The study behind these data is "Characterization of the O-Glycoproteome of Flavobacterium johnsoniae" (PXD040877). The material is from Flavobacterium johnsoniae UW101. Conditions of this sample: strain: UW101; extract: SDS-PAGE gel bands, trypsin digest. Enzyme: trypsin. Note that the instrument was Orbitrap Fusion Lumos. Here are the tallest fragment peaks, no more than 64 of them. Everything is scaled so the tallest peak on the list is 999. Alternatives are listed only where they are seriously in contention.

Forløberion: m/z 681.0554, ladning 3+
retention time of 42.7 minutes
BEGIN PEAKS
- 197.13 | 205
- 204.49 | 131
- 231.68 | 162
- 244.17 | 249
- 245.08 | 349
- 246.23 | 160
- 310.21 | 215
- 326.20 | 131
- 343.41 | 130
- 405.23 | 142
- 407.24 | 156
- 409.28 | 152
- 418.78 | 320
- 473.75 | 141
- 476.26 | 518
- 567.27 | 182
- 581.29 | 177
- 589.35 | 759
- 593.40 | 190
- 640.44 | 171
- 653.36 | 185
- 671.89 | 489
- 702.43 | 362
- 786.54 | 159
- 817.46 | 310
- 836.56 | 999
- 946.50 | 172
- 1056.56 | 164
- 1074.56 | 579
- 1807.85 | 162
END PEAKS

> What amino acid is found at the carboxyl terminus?
Lysine, symbol K.

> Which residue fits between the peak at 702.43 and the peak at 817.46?
Between the peaks lies a gap of 115.03, matching aspartate (D), for which the residue mass is 115.03.

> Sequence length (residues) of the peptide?
19 residues.

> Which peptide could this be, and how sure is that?
HGPIALIDEQMPVIVIAPK
How sure: confident, 99%

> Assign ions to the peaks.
[(197.13, "PV internal"), (244.17, "y2"), (245.08, "DE internal"), (310.21, "PVI internal"), (405.23, "b4"), (409.28, "PVIV internal"), (418.78, "y8^2+"), (473.75, "b9^2+"), (476.26, "b5"), (589.35, "b6"), (593.40, "PVIVIA internal"), (640.44, "y6"), (702.43, "b7"), (817.46, "b8"), (836.56, "y8"), (946.50, "b9"), (1056.56, "b10-H2O"), (1074.56, "b10")]

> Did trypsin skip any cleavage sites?
No.

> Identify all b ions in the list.
b4, b5, b6, b7, b8, b9 and b10.